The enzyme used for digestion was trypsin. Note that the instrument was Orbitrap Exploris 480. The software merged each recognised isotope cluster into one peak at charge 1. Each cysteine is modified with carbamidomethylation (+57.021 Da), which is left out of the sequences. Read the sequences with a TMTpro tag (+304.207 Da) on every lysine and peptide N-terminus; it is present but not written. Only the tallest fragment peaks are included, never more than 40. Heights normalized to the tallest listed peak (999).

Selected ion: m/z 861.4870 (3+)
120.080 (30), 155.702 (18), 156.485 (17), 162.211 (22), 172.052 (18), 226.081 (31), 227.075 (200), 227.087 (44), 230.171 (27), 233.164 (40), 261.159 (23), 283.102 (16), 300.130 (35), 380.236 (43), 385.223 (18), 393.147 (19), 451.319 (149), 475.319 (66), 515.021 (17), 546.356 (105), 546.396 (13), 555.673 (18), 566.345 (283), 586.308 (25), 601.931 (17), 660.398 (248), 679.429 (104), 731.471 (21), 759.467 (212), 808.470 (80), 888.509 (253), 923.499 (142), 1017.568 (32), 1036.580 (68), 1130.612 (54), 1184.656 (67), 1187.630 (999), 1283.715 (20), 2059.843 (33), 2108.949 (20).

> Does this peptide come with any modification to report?
No.

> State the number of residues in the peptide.
The peptide has 18 residues.

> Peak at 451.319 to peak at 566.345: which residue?
It works out to 115.026, which fits aspartate (D) (residue mass 115.027).

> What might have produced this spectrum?
AVANVEQNGIVFLDEIDK - high, 90%

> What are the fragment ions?
immonium F (120.080); internal FL-CO (233.164); internal FL (261.159); internal QNG (300.130); y1 (451.319); b2 (475.319); b3 (546.356); y2 (566.345); b4 (660.398); y3 (679.429); a5 (731.471); b5 (759.467); y4 (808.470); b6 (888.509); y5 (923.499); y6 (1036.580); b8 (1130.612); b9 (1187.630)